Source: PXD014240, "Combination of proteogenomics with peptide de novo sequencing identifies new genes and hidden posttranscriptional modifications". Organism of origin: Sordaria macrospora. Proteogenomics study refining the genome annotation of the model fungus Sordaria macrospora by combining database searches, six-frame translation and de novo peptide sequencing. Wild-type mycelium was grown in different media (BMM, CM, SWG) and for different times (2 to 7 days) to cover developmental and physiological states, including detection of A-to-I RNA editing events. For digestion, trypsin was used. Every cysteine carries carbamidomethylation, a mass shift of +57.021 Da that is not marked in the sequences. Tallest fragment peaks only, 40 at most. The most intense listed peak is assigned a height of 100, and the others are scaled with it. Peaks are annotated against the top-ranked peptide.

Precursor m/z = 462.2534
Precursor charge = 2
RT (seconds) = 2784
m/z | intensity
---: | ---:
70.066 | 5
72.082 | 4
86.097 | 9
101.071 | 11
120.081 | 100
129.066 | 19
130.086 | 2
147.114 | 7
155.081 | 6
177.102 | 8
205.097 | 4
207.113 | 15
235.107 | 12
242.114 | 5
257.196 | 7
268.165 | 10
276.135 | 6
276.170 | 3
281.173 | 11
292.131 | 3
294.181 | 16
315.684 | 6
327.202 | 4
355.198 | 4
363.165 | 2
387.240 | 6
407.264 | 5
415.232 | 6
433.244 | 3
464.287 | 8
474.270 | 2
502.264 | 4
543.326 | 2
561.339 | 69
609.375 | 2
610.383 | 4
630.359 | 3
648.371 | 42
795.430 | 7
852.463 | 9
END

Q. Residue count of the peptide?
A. 9 residues long.

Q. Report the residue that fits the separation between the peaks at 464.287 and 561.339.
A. The distance between the peaks is 97.052, which fits the residue mass of proline (P), 97.053.

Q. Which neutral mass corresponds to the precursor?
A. From (m/z − 1.00728) × 2 we get 922.492 Da.

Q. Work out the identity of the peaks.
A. y1 147.114, y2 294.181, y3 407.264, y4 464.287, y5 561.339, y5^2 281.173, y6 648.371, y7 795.430, y8 852.463, b2 129.066, b3 276.135, b4 363.165, y1-NH3 130.086, y2-H2O 276.170, y6-H2O 630.359, y6-H2O^2 315.684, a2 101.071, int(PG) 155.081, int(GF-CO) 177.102, int(GF) 205.097, int(FS-CO) 207.113, int(FS) 235.107, int(SPG) 242.114, int(PGL) 268.165, int(GFS) 292.131, int(SPGL) 355.198, int(PGLF) 415.232, imm(P) 70.066, imm(L/I) 86.097, imm(F) 120.081

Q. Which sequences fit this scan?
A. AGFSPGLFK (0.99)

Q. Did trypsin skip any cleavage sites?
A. It has none.

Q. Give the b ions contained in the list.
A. b2, b3 and b4.

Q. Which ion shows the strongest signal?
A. For m/z 120.081, the assignment is imm(F): the immonium ion of phenylalanine.